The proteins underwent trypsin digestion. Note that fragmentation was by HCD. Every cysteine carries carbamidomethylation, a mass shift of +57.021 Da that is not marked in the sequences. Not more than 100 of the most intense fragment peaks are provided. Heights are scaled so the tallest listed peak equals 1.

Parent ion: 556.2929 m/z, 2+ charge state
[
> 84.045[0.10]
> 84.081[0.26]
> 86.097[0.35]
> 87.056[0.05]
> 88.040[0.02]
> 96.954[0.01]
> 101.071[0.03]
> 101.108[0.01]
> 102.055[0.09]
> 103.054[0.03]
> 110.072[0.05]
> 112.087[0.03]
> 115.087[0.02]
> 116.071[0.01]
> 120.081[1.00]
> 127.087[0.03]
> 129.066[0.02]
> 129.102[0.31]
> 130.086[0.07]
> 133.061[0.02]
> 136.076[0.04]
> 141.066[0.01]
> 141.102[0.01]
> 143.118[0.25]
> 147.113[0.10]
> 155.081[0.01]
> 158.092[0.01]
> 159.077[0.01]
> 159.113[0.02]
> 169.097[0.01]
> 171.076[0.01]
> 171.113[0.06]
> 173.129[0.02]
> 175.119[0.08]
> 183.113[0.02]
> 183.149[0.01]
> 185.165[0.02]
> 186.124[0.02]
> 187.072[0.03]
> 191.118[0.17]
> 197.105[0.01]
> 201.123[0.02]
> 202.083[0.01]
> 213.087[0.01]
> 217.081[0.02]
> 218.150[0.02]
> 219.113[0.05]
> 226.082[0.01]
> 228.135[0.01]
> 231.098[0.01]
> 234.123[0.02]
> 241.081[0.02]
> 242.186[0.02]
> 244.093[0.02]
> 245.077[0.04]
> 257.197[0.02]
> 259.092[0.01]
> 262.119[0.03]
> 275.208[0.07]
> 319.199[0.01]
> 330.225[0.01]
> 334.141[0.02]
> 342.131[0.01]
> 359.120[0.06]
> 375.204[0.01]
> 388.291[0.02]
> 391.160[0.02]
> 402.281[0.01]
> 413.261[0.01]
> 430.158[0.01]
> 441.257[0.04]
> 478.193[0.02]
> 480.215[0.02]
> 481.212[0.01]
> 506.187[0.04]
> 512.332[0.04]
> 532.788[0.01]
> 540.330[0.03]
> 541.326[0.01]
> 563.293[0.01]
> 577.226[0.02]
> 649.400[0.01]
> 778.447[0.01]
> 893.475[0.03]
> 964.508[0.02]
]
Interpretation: FADENFIKK
Est. probability: 0.99
Also possible: none
Modified residues: none
Calculated monoisotopic mass: 1110.5710 Da
Precursor error: +0.3 ppm
Share of listed intensity explained: 71%
Neutral mass: 1110.571 Da
Assigned peaks: y1+ (147.11) | y2+ (275.21) | y3+ (388.29) | y5+ (649.40) | y6+ (778.45) | y7+ (893.48) | y8+ (964.51) | b2+ (219.11) | b3+ (334.14) | b5+ (577.23) | y1-H2O+ (129.10) | y1-NH3+ (130.09) | y2-H2O+ (257.20) | a2+ (191.12) | int AD-CO (159.08) | int AD (187.07) | int DE-CO (217.08) | int EN-H2O (226.08) | int NF-CO (234.12) | int IK (242.19) | int EN (244.09) | int DE (245.08) | int NF (262.12) | int DEN (359.12) | int NFI (375.20) | int ENF (391.16) | int ADEN (430.16) | int DENF (506.19) | immonium E-H2O (84.05) | immonium K-NH3 (84.08) | immonium L/I (86.10) | immonium N (87.06) | immonium D (88.04) | immonium K (101.11) | immonium E (102.06) | immonium F (120.08)